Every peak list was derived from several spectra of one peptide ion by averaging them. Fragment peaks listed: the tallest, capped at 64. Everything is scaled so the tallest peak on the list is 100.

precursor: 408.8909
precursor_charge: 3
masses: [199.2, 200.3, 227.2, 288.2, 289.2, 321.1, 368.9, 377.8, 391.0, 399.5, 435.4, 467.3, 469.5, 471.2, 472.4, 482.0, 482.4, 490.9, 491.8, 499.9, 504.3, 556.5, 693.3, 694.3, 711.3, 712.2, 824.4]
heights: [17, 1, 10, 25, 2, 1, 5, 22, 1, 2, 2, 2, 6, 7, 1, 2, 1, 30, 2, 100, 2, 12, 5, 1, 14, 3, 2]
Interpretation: LIEDIHTDIR (prob. 0.99)
Molecular formula: C53H89N15O18
Theoretical neutral mass: 1223.6510 Da
Share of listed intensity explained: 85%
Bonds covered: 5 of 9
Protein match: Riboflavin kinase (fmn1, O74866)
Position in protein: 132-141
Species: Schizosaccharomyces pombe
Marked peaks: 499.9 y8++; 490.9 y8-H2O++; 288.2 y2; 377.8 y6++; 199.2 a2; 556.5 y9++; 227.2 b2; 471.2 b4; 469.5 b8++; 368.9 y6-H2O++; 435.4 y7++; 472.4 b4 M+1

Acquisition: The sample analysed here came from Schizosaccharomyces pombe. Fragmentation was carried out by CID. Fragments were measured at unit resolution, so match them within 0.5 m/z.